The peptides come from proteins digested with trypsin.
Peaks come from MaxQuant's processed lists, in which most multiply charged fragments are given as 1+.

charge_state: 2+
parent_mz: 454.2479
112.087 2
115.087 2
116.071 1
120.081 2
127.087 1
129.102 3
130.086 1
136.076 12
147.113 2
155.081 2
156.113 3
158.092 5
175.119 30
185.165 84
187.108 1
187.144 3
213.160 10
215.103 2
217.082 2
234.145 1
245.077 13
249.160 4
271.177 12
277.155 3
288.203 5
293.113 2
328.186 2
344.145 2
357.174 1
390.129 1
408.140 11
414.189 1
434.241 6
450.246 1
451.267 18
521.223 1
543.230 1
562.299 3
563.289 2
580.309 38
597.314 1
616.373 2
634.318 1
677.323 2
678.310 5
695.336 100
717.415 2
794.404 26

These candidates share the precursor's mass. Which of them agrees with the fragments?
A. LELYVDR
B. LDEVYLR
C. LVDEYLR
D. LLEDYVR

Best fit: C

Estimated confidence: confident
Fragment assignments:
112.09,Imm-R-17
136.08,Imm-Y
158.09,y1-17
175.12,y1
185.17,a2
187.11,int(VD-28)
213.16,b2
215.10,int(VD)
217.08,int(DE-28)
245.08,int(DE)
249.16,int(YL-28)
271.18,y2-17
277.16,int(YL)
288.20,y2
293.11,int(EY)
328.19,b3
344.15,int(VDE)
390.13,int(DEY-18)
408.14,int(DEY)
434.24,y3-17
451.27,y3
521.22,int(DEYL)
562.30,y4-18
580.31,y4
677.32,y5-18
678.31,y5-17
695.34,y5
794.40,y6